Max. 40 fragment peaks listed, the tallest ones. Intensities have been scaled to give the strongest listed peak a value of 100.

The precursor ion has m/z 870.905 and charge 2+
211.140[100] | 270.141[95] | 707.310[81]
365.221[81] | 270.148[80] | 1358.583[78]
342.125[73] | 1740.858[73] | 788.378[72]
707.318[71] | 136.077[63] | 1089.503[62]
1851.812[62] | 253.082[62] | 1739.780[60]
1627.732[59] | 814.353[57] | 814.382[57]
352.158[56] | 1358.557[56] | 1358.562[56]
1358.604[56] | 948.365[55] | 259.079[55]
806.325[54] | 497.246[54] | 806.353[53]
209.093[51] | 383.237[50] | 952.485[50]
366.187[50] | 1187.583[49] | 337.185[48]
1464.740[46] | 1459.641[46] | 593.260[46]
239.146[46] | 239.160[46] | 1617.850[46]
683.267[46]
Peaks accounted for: 1358.583 is y11 | 1459.641 is y12 +T | 1627.732 is y14 +PA | 814.353 is y14^2 | 211.140 is b2 +LP | 1089.503 is b10 | 365.221 is b4-H2O | 788.378 is b14-H2O^2
Top hit: LPATPDEIDHVFEEE, fairly confident, 90%
PTMs: none
Intensity explained: 23%
Bonds covered: 5 of 14
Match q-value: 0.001
Taxon: Homo sapiens
Observed mass: 1739.795 Da
Stretches of unproven order: P5-H10, V11-E15

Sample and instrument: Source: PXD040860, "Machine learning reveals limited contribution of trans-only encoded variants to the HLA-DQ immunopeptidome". Organism of origin: Homo sapiens. Recorded for this sample: run type: fraction series; strain: IHW09031; material: HLA-homozygous B lymphoblastoid cells; medium: RPMI with 15% fetal bovine serum and sodium pyruvate; extract: HLA-DQ-bound peptides (SPVL3 antibody affinity eluate); fraction: RP-HPLC fraction 23. Protease: none. The instrument in this experiment was TripleTOF 5600.